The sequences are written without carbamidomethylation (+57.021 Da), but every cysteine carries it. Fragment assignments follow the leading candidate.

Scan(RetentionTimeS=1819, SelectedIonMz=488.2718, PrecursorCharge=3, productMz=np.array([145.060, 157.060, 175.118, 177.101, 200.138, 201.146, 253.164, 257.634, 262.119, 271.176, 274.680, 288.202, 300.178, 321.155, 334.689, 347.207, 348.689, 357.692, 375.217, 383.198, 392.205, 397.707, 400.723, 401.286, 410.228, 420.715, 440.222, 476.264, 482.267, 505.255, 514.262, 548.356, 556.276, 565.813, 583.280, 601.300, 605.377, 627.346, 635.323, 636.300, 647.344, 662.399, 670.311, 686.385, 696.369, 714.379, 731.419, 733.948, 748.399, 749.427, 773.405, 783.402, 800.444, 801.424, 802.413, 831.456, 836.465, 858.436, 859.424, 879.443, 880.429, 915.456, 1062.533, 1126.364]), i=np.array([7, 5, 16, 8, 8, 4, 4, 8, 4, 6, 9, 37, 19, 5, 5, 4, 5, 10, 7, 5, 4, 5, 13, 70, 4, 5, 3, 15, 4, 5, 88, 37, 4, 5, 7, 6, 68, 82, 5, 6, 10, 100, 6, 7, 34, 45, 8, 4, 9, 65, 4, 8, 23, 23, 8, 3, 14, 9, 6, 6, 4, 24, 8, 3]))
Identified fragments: 145.06 internal SG, 175.12 y1, 201.15 y3²⁺, 253.16 b2-NH3, 257.63 b4²⁺, 262.12 internal GGF, 271.18 y2-NH3, 274.68 y4²⁺, 288.20 y2, 348.69 b6-H2O²⁺, 357.69 b6²⁺, 375.22 y7²⁺, 392.21 b7-H2O²⁺, 401.29 y3, 410.23 y8-NH3²⁺, 420.72 b8-H2O²⁺, 482.27 precursor-H2O³⁺, 514.26 b4, 548.36 y4, 605.38 y5, 627.35 b5, 662.40 y6, 686.39 a6, 696.37 b6-H2O, 714.38 b6, 731.42 y7-H2O, 749.43 y7, 783.40 b7-H2O, 801.42 b7, 836.47 y8, 858.44 b8, 915.46 b9, 1062.53 b10
Rank 1: IREDLSSGGFILR (secure, 99%)
Modifications: none
Elemental formula: C64H107N19O20
Calculated mass: 1461.7940 Da
Precursor mass error: -0.3 ppm
Intensity explained: 79%
Bond coverage: 9 of 12
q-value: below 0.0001
Protein's organism: Ferrimicrobium acidiphilum
Neutral mass: 1461.794 Da

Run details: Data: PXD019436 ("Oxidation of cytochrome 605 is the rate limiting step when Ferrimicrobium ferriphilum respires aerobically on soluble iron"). The biological material was derived from Ferrimicrobium acidiphilum DSM 19497. Sample details: strain: DSM 19497; material: cells. The digest was prepared with trypsin. Which instrument and fragmentation? Orbitrap Fusion and HCD.